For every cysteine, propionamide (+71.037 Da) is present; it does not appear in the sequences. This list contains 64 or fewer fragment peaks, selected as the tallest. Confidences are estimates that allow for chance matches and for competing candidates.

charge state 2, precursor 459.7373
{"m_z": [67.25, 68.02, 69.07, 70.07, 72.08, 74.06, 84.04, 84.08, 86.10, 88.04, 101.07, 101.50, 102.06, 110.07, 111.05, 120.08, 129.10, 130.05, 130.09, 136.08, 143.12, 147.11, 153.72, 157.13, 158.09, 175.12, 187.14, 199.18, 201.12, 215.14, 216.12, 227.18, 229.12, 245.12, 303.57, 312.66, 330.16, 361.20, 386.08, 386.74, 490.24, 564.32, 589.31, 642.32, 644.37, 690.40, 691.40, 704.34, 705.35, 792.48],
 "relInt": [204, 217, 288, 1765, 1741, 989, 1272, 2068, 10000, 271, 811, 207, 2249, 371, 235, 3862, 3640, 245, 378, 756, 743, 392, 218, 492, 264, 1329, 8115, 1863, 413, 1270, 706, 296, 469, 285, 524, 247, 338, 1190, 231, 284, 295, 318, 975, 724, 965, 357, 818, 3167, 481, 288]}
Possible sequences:
1. TLDVEWR	firm
PTMs: none
Calculated mass: 917.4607 Da
Precursor error: -0.7 ppm
Intensity explained: 58%
Cleavages seen: 5 of 6
Source protein: Plexin B1 (PLXNB1, E1B7F6)
Location: 1802-1808
Precursor neutral mass: 917.460 Da
Stretches of unproven order: T1-L2
Fragment ions: 175.12 y1 +R, 361.20 y2 +W, 490.24 y3 +E, 589.31 y4 +V, 704.34 y5 +D, 215.14 b2 +TL, 330.16 b3 +D, 158.09 y1-NH3, 74.06 a1, 187.14 a2, 201.12 LD-CO internal, 229.12 LD internal, 72.08 immonium V, 84.04 immonium E-H2O, 86.10 immonium L/I, 88.04 immonium D, 102.06 immonium E

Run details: Origin (species): Bos taurus. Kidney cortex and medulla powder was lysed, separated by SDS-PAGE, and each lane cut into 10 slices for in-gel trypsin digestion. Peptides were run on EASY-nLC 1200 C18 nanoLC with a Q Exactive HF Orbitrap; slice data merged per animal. Experimental condition: strain: German Holstein; material: kidney cortex and medulla; medium: total mixed ration, 15% crude protein. Proteolysis was carried out with trypsin. Which instrument? Q Exactive HF.